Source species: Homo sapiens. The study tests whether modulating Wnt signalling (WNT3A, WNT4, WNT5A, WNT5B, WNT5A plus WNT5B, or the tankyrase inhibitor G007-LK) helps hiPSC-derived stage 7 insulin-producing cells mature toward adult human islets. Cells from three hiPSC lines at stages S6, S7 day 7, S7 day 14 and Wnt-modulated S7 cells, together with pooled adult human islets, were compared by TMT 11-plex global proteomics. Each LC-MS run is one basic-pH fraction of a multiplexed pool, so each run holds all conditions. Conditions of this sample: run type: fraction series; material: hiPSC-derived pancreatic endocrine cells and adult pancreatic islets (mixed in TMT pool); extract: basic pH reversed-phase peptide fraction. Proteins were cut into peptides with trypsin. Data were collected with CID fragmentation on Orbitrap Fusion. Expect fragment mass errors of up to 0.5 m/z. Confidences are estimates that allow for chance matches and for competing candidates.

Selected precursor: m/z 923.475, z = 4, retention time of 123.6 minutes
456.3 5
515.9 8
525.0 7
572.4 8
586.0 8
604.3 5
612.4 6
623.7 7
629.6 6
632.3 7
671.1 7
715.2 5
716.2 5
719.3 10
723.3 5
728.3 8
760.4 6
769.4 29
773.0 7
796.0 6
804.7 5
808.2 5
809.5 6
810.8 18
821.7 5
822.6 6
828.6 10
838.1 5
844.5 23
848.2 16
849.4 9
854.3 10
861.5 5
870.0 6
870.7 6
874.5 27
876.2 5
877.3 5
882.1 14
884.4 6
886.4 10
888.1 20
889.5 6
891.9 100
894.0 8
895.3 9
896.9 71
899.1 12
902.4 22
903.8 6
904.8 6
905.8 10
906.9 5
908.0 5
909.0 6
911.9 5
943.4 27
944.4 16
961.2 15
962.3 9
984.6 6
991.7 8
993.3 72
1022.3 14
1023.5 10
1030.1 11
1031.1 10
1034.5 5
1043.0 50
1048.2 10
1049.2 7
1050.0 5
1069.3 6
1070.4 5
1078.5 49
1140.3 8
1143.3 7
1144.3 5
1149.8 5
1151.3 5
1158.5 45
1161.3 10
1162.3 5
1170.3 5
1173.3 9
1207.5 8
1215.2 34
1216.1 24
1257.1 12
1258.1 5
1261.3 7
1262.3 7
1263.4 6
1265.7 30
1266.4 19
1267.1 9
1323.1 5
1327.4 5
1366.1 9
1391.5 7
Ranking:
#1 (tmt)-C(cam)P(ox)TDELSLTNC(cam)AVVNEK(tmt)DFQSGQHVIVR [0.70]
Fragment ions: {"b3": 604.3, "b4": 719.3, "y19^3": 810.8, "y20^3": 844.5, "b5": 848.2, "b5 13C": 849.4, "y21^3": 882.1, "b6-18 or y14^2": 943.4, "y24^3": 991.7, "y15^2": 993.3, "y25^3": 1030.1, "y16^2": 1043.0, "y17^2": 1078.5, "y18^2": 1158.5, "b27^3": 1173.3, "y19^2": 1215.2, "y20^2": 1265.7, "y22^2": 1366.1}